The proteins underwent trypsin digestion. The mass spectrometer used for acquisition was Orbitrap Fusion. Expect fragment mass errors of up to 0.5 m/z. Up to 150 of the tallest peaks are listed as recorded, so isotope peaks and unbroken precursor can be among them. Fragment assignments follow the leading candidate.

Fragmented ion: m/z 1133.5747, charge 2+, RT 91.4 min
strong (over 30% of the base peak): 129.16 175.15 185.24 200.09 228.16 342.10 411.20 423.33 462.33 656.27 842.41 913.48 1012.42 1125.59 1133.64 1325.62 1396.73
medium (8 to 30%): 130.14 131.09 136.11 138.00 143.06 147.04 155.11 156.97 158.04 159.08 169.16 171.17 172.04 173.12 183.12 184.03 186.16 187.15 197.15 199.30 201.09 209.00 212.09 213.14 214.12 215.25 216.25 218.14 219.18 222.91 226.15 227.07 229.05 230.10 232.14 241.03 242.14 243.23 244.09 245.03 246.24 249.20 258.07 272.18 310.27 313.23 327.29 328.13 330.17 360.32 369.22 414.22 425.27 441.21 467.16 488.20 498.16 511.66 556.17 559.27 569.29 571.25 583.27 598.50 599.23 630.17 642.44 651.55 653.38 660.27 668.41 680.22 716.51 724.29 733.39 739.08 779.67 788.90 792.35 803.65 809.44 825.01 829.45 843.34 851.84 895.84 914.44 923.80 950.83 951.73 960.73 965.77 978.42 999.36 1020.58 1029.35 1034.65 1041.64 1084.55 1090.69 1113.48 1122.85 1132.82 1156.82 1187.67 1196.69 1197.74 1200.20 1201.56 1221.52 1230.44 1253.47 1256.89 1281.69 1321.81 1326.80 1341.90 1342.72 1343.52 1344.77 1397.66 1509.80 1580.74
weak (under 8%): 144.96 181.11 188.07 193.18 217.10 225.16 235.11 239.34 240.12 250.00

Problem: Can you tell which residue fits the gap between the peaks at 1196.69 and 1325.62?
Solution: The spacing comes out at 128.93. That corresponds to glutamate (E), residue mass 129.04.

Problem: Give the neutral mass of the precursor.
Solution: Mass (neutral) 2265.135 Da, computed as (m/z − 1.00728) × 2.

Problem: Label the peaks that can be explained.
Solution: 175.15 = y1 +R, 232.14 = y2 +G, 462.33 = y4 +TE, 599.23 = y5 +H, 656.27 = y6 +G, 842.41 = y8 +GE, 913.48 = y9 +A, 1012.42 = y10 +V, 1125.59 = y11 +L, 1196.69 = y12 +A, 1325.62 = y13 +E, 1396.73 = y14 +A, 1509.80 = y15 +L, 1580.74 = y16 +A, 159.08 = b2 +AS, 360.32 = b4 +NS, 342.10 = b4-H2O, 441.21 = b5-H2O, 498.16 = b6-H2O, 668.41 = b8-H2O, 843.34 = y8 isotope, 914.44 = y9 isotope, 1197.74 = y12 isotope, 1326.80 = y13 isotope, 1397.66 = y14 isotope

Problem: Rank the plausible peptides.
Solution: ASNSVGLGALAEALVAGEGHTEGR, very strong